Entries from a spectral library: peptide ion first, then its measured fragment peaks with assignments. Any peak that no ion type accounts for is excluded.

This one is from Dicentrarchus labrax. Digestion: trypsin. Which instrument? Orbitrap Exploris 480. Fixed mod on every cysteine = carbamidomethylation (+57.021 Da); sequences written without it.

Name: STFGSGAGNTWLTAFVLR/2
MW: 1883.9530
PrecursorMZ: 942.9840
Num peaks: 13
120.081 100 imm F
159.093 10 imm W
175.119 19 y1
306.145 11 internal TFG
706.429 14 y6
819.519 13 y7
1005.598 15 y8
1106.645 11 y9
1220.678 8 y10
1277.702 25 y11
1348.741 10 y12
1405.759 14 y13
1549.809 10 y15
Estimated probability: 99%

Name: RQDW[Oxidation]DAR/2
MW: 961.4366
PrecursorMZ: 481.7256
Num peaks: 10
157.109 7 y1-H2O
158.092 10 y1-NH3
175.119 22 y1
246.156 100 y2
361.184 11 y3
400.193 22 b3
472.725 8 prec-H2O 2+
473.212 11 prec-NH3 2+
700.267 12 b5-NH3
717.294 51 b5
Estimated probability: 90%

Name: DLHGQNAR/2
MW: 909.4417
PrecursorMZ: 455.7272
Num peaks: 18
158.092 3 y1-NH3
175.119 12 y1
195.087 5 internal HG
201.123 25 a2
246.155 2 y2
251.150 5 internal LH
341.672 100 y6 2+
343.171 2 y3-NH3
348.166 10 b3-H2O
360.199 3 y3
366.177 15 b3
398.214 7 y7 2+
446.722 3 prec-H2O 2+
447.217 5 prec-NH3 2+
488.259 8 y4
528.252 4 y5-NH3
545.278 90 y5
682.337 25 y6
Estimated probability: 99%

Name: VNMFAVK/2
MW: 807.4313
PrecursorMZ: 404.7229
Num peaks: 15
120.081 55 imm F
129.102 55 y1-H2O
130.086 30 y1-NH3
147.113 62 y1
197.092 24 b2-NH3
214.119 44 b2
246.181 32 y2
317.218 38 y3
350.153 37 internal MFA
393.158 31 internal NMF
464.197 33 internal NMFA
464.287 41 y4
595.327 56 y5
692.344 49 y6-NH3
709.371 100 y6
Estimated probability: 99%